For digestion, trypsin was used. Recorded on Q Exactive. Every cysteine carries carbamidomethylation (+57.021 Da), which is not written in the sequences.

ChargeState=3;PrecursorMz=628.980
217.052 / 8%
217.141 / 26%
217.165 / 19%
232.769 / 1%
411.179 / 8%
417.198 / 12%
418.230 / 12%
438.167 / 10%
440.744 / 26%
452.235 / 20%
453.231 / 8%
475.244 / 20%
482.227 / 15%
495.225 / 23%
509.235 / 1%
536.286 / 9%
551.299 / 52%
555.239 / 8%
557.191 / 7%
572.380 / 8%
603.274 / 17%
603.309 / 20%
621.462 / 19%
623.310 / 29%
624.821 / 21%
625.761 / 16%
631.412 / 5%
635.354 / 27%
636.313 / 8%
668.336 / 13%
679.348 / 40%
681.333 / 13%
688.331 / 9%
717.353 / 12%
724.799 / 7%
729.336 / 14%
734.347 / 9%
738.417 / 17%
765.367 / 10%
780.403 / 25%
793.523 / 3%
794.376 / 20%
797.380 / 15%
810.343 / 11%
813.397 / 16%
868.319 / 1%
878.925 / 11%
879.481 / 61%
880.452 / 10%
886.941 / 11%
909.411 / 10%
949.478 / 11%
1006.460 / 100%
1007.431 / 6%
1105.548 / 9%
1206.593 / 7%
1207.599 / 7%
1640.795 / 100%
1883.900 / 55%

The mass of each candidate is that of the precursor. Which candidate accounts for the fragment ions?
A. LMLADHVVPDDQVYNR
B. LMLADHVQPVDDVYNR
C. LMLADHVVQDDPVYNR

Chosen: A (LMLADHVVPDDQVYNR).

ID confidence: 0.99
Peaks accounted for: a2 (217.141), y8-NH3^2 (495.225), y4 (551.299), internal-PDDQV (555.239), precursor-NH3^3 (623.310), y5 (679.348), b6 (681.333), b13^2 (717.353), b7 (780.403), y6 (794.376), b8 (879.481), y7 (909.411), y8 (1006.460), y9 (1105.548), b11 (1206.593), b11 iso1 (1207.599), y14 (1640.795)